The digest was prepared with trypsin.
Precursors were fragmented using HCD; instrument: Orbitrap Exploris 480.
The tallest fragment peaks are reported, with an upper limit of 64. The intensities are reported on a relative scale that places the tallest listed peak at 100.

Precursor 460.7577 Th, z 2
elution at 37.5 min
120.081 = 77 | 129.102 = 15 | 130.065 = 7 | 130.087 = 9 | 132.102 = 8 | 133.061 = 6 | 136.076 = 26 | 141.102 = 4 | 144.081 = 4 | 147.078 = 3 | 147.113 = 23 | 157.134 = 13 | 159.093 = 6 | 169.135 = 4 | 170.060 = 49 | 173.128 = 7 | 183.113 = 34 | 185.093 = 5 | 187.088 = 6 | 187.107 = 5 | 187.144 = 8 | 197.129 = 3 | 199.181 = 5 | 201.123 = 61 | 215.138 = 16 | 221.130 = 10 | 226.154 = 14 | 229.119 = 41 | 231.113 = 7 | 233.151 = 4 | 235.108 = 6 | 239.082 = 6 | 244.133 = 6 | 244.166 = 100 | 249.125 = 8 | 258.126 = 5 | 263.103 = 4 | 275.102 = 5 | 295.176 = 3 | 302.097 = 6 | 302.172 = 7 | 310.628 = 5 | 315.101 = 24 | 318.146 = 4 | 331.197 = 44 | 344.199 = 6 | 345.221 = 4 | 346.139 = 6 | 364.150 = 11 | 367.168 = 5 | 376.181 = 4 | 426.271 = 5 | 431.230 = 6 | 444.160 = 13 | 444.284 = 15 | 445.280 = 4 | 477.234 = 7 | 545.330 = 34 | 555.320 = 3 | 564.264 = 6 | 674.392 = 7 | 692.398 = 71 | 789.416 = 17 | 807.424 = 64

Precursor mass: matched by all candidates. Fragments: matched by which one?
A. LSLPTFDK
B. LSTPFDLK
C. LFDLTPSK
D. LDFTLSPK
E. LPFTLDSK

The peptide is LDFTLSPK (D).

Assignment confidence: very high, 99%
Matched peaks: 244.166 [y2], 120.081 [imm. F], 692.398 [y6], 807.424 [y7], 201.123 [a2], 331.197 [y3], 229.119 [b2], 545.330 [y5], 147.113 [y1], 789.416 [y7-18], 215.138 [int. TL], 444.284 [y4], 129.102 [y1-18], 226.154 [y2-18], 364.150 [int. DFT], 221.130 [int. FT-28], 130.087 [y1-17], 249.125 [int. FT], 187.144 [int. TL-28], 477.234 [b4], 674.392 [y6-18], 302.172 [int. TLS], 231.113 [int. FT-18], 346.139 [int. DFT-18], 235.108 [int. DF-28], 426.271 [y4-18], 185.093 [int. SP], 263.103 [int. DF], 197.129 [int. TL-18]